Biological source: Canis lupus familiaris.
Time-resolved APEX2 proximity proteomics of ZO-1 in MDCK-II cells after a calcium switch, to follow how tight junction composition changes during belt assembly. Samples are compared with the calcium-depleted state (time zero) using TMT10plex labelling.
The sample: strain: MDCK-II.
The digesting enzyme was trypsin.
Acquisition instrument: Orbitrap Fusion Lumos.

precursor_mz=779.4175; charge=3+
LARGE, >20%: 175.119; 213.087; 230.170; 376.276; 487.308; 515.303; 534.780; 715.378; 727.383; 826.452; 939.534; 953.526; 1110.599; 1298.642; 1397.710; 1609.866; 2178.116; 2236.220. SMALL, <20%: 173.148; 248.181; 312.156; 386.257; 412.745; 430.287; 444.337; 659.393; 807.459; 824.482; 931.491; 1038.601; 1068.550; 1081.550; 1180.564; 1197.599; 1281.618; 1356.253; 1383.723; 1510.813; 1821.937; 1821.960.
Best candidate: (tmt)-GK(succ)PDVLVTEDEEYK(tmt)R (good, 90%)
Elemental formula: C97[13C]8H168N22[15N]2O35
Calculated mass: 2335.2313 Da
Cleavages seen: 10 of 14
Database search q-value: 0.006
Protein: Acetyl-CoA acetyltransferase, mitochondrial (ACAT1, A0A8C0YWR8)
Measured neutral mass: 2335.231 Da
Peaks accounted for: 175.119 -> y(1); 213.087 -> internal-PD; 230.170 -> intact tag; 312.156 -> internal-PDV; 412.745 -> y(4)²⁺; 487.308 -> a(2); 515.303 -> b(2); 534.780 -> y(6)²⁺; 727.383 -> b(4); 807.459 -> y(4)-NH3; 824.482 -> y(4); 826.452 -> b(5); 939.534 -> b(6); 953.526 -> y(5); 1038.601 -> b(7); 1068.550 -> y(6); 1180.564 -> y(7)-NH3; 1197.599 -> y(7); 1281.618 -> y(8)-NH3; 1298.642 -> y(8); 1383.723 -> b(10); 1397.710 -> y(9); 1609.866 -> y(11); 1821.937 -> y(13)